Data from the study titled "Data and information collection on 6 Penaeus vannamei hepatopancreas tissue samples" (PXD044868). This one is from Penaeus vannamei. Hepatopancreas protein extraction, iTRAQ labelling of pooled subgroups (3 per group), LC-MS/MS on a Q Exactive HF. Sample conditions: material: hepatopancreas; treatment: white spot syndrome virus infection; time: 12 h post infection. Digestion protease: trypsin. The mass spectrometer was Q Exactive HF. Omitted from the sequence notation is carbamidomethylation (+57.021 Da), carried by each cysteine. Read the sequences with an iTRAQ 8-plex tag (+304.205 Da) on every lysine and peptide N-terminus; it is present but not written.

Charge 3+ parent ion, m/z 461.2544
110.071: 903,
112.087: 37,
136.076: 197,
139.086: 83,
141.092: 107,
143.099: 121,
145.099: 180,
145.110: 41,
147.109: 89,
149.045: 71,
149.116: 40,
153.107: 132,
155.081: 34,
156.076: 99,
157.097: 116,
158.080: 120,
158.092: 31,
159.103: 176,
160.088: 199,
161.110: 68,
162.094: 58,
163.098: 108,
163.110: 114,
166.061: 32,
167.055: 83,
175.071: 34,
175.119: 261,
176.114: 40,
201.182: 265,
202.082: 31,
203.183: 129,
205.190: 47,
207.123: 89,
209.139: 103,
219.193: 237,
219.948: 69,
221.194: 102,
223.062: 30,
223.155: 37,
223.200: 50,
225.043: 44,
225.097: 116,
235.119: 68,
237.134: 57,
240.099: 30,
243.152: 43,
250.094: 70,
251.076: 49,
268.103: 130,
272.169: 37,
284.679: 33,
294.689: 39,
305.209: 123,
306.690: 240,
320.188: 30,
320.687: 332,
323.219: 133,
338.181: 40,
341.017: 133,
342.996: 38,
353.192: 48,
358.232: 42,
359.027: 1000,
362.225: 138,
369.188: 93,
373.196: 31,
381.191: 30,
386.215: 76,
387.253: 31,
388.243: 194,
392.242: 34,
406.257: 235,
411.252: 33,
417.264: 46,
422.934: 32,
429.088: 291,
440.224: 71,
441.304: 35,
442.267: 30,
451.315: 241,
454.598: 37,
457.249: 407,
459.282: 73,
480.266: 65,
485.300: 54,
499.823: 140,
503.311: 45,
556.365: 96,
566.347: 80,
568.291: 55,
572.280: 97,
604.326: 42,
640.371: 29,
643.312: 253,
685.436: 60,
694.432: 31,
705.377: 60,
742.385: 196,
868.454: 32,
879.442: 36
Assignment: TPHVADAPNR
P(correct): 99%
Also possible: none
PTMs: only the fixed ones
Calculated mass: 1380.7417 Da
Intensity explained: 29%
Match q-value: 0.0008
Protein match: VWFA domain-containing protein (C7M84_015309, A0A423SR00)
Organism: Penaeus vannamei
Measured neutral mass: 1380.741 Da
Order taken from the database: P8-N9
Identified fragments:
mz,ion
110.07,imm(H)
457.25,y4
320.69,b3^2+
175.12,y1
643.31,y6
406.26,b1
742.39,y7
572.28,y5
369.19,y3-17
386.22,y3
440.22,y8^2+
485.30,b2-18
503.31,b2
604.33,b9^2+
112.09,imm(R-17)
879.44,y8
158.09,y1-17
640.37,b3